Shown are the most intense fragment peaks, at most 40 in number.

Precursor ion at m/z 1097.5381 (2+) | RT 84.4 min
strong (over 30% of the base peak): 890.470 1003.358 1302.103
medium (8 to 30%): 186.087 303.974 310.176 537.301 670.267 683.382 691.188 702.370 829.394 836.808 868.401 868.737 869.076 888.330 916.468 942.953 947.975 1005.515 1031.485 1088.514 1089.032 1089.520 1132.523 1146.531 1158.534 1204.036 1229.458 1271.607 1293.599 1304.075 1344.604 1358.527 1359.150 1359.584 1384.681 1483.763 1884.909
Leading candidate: SPDDPSRYITPDELANLYK
Certainty: 0.90
Competing matches: none found
PTMs: none | Molecular formula: C97H148N24O34 | Calculated monoisotopic mass: 2193.0590 Da | Matched intensity: 29% | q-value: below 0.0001 | Taxon: Bos taurus | Precursor neutral mass: 2193.062 Da
Matched peaks:
310.18 y2
537.30 y4
829.39 b15++
890.47 y15++
942.95 b17++
947.98 y16++
1031.49 b9
1088.51 precursor-H2O++
1089.03 precursor-NH3++
1132.52 b10
1344.60 b12
1884.91 b17

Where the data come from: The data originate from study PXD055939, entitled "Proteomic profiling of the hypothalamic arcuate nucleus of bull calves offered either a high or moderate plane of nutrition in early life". Sample origin: Bos taurus. Recorded for this sample: material: hypothalamic arcuate nucleus. Proteins were proteolysed with trypsin. Measured on Q Exactive HF (HCD).